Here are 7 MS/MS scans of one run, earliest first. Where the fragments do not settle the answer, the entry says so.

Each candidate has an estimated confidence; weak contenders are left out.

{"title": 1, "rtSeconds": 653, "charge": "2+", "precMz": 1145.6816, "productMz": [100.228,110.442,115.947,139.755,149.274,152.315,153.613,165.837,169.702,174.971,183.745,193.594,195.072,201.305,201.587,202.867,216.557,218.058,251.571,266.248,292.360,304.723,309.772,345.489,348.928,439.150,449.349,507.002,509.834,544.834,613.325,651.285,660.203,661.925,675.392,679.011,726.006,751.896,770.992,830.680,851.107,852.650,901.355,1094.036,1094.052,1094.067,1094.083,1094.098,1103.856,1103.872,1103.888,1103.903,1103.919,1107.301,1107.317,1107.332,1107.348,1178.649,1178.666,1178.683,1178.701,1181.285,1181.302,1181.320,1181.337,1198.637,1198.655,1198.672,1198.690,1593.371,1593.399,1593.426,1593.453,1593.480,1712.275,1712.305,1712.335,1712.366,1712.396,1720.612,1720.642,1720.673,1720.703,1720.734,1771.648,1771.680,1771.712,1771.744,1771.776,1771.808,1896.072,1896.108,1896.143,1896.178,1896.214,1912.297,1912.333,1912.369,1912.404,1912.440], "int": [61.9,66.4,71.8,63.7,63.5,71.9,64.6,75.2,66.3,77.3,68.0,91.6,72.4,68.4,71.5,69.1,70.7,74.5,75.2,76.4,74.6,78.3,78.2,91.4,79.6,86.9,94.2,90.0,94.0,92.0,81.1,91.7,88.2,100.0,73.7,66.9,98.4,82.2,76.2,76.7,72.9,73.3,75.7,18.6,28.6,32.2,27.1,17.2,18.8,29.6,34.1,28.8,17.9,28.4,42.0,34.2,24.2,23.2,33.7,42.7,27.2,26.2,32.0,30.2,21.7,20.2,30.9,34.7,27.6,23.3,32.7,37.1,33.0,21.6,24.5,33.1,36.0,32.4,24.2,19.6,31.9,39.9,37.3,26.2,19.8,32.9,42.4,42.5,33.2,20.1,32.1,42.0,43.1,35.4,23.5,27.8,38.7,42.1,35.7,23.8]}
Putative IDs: not identified

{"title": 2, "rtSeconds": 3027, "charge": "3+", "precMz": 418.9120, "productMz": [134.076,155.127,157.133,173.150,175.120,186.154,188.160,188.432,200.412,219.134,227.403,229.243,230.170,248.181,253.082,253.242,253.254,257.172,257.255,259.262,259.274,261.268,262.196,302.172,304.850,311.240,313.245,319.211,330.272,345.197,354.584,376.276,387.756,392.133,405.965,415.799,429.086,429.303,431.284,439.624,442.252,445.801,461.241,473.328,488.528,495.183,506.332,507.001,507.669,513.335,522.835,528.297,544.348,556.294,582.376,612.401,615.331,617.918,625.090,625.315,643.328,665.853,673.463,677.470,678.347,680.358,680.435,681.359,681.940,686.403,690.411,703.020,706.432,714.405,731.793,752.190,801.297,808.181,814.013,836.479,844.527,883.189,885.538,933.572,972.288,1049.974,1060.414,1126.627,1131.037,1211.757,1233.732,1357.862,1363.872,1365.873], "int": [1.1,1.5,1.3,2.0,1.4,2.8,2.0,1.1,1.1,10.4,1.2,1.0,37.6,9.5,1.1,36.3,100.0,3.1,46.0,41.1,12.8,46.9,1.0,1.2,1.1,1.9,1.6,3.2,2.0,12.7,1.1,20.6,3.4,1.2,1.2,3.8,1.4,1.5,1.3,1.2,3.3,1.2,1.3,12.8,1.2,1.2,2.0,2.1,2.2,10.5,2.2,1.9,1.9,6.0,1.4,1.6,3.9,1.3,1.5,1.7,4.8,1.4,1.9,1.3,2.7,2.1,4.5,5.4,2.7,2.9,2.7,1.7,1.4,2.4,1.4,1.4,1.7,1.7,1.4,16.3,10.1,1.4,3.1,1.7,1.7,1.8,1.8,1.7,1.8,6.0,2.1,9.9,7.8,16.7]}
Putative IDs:
  [TMT6plex]-DPNSVHK[TMT6plex] [70%]
  another sequence or form [30%]
Peak identities:
intact tag: 230.170
y2^2: 257.172
b1: 345.197
y1: 376.276
b2: 442.252
y2: 513.335
a3: 528.297
b3: 556.294
y3: 612.401
a4: 615.331
b4-H2O: 625.315
b4: 643.328

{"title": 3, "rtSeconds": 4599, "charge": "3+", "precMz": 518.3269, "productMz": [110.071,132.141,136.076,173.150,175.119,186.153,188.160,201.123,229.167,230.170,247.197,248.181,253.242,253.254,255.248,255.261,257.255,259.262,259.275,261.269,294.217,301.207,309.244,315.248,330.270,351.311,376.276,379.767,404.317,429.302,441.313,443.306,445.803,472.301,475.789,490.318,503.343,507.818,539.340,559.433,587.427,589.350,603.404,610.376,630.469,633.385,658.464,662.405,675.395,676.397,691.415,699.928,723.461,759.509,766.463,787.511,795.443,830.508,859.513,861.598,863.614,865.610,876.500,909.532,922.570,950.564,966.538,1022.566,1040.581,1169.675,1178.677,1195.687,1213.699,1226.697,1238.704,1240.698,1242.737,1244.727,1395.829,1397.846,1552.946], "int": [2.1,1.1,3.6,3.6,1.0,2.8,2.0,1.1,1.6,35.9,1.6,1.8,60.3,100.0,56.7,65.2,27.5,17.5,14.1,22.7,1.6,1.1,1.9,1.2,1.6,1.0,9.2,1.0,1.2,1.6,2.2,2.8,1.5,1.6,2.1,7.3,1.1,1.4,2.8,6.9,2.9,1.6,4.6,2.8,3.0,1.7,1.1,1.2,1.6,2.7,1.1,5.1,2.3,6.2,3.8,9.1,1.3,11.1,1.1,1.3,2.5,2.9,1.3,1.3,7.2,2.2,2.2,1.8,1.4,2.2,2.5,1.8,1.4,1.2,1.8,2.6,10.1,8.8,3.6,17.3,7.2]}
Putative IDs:
  [TMT6plex]-K[TMT6plex]AEYLNK[TMT6plex] [85%]
  another sequence or form [15%]
Modified residues: a TMT 6/10/11-plex tag on the N-terminus, a TMT 6/10/11-plex tag on K1 and a TMT 6/10/11-plex tag on K7 | Calculated mass: 1551.9593 Da | Precursor error: -0.3 ppm | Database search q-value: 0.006 | From protein: Eukaryotic translation initiation factor 4E transporter (MGAL_10B026551, A0A8B6FGS9) | Residues: 94-100 | Species: Mytilus galloprovincialis
Peak identities:
imm. Y: 136.076
intact tag: 230.170
b1^2: 294.217
y1: 376.276
b4^2: 475.789
y2: 490.318
a1: 559.433
b1: 587.427
b6^2: 589.350
y3: 603.404
a2: 630.469
b2: 658.464
a3: 759.509
y4: 766.463
b3: 787.511
a4: 922.570
b4: 950.564
y6: 966.538

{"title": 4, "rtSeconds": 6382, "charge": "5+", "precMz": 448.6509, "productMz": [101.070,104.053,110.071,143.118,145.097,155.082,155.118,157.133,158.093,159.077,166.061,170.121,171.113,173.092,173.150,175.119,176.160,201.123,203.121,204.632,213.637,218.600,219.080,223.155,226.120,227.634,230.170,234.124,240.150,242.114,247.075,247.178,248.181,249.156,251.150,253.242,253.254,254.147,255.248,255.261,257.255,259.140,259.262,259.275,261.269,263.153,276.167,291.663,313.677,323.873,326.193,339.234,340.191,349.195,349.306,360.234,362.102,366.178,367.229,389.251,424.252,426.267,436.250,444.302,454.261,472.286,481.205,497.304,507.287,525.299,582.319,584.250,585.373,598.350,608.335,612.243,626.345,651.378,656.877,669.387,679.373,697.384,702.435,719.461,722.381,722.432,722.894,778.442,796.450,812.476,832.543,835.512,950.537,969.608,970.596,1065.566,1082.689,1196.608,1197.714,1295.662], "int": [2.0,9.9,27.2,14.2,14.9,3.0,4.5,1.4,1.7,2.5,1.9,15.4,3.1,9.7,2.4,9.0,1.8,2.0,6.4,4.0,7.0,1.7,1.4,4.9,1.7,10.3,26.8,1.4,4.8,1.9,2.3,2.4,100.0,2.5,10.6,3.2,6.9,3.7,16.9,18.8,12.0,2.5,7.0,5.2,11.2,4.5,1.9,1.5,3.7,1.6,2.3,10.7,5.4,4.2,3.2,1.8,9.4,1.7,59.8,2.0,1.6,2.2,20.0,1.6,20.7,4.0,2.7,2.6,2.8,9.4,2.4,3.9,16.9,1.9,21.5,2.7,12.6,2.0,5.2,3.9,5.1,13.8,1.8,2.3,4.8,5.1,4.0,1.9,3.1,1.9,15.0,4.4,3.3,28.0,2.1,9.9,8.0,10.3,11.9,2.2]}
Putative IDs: unassigned

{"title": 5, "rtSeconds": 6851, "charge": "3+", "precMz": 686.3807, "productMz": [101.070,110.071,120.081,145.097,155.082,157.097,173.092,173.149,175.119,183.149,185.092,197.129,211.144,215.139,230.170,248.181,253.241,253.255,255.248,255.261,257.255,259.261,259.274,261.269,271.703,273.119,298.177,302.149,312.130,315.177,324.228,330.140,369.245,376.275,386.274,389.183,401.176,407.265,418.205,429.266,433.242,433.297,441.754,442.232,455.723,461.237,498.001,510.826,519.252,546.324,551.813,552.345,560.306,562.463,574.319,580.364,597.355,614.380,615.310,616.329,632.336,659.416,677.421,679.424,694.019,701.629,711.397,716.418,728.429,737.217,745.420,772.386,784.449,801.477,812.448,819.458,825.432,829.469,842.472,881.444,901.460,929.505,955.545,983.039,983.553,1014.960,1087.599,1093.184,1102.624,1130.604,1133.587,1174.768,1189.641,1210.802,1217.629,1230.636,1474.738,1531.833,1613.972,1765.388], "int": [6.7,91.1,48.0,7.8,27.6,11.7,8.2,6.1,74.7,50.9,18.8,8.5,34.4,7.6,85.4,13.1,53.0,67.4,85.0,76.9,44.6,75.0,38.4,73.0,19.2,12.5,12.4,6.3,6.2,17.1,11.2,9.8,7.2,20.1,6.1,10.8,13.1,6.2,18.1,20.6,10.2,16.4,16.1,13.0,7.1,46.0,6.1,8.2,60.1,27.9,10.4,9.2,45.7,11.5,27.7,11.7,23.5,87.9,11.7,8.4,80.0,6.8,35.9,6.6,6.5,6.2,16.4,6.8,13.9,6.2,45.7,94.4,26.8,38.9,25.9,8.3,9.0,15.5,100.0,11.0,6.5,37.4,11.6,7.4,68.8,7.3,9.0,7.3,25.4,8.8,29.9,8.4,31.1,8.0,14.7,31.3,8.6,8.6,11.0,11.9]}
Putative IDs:
  [TMT6plex]-QAMPDHVLATSPFGK[TMT6plex] [85%]
  another sequence or form [15%]
Modified residues: a TMT 6/10/11-plex tag on the N-terminus and a TMT 6/10/11-plex tag on K15 | Calculated mass: 2056.1181 Da | Precursor error: +1.0 ppm | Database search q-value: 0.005 | From protein: Transmembrane protein 115 (MGAL_10B070622, A0A8B6ELW8) | Residues: 156-170 | Species: Mytilus galloprovincialis
Peak identities:
imm. Q: 101.070
imm. H: 110.071
imm. F: 120.081
intact tag: 230.170
y1: 376.275
b2: 429.266
y2: 433.297
b3: 560.306
y3: 580.364
y4: 677.421
b5: 772.386

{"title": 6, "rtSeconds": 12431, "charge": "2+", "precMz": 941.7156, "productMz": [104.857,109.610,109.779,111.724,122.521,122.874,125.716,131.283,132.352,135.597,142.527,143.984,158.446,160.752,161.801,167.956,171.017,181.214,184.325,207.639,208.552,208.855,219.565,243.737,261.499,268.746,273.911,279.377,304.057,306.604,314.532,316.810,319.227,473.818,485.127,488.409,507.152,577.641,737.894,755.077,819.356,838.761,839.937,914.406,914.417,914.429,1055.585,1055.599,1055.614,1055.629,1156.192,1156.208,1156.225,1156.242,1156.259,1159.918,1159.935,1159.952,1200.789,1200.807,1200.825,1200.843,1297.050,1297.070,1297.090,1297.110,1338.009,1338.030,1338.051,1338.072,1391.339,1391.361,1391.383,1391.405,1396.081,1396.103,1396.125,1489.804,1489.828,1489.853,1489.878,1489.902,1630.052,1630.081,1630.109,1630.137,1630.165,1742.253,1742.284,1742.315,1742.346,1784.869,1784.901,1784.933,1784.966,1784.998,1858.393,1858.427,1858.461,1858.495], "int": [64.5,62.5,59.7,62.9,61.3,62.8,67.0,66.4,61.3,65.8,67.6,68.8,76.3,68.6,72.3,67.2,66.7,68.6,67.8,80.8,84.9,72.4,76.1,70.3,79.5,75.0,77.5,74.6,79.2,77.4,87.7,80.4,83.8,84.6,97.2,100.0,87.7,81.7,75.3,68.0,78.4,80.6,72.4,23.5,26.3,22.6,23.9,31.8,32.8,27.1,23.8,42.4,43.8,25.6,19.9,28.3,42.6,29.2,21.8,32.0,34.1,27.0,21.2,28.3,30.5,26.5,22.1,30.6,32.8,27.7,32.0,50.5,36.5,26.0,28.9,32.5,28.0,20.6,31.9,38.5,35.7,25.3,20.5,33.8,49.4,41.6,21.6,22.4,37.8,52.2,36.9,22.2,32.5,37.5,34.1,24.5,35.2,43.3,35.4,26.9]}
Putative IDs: no confident match

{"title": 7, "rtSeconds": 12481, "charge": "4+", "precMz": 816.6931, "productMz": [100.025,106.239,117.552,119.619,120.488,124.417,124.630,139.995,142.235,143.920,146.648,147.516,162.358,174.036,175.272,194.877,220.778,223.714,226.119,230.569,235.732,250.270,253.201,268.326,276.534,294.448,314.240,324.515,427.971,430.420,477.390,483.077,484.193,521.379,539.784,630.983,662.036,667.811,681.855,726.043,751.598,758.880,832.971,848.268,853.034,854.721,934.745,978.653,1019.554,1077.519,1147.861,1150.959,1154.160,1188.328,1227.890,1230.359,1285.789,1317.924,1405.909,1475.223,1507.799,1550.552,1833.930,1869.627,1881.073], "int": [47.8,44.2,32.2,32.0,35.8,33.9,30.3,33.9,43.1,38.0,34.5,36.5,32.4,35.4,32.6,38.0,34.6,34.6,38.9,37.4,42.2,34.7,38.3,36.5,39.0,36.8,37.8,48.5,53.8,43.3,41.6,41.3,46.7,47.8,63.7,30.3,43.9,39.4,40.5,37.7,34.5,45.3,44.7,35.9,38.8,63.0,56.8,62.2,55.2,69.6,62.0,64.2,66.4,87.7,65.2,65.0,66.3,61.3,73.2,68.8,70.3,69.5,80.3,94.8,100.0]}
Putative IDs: none found

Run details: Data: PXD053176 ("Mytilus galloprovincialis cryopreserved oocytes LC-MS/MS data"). The sample is from Mytilus galloprovincialis. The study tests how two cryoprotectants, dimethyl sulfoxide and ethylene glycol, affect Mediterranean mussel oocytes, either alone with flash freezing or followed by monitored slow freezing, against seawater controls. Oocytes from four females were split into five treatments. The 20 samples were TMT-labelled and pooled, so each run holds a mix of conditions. Experimental condition: material: oocytes; multiplexed conditions: seawater control, DMSO 1.5 M, ethylene glycol 1.5 M, each cryoprotectant with flash freezing or monitored slow freezing; fraction: 6. The sample was digested using trypsin. The peptides were measured on LTQ Orbitrap Elite.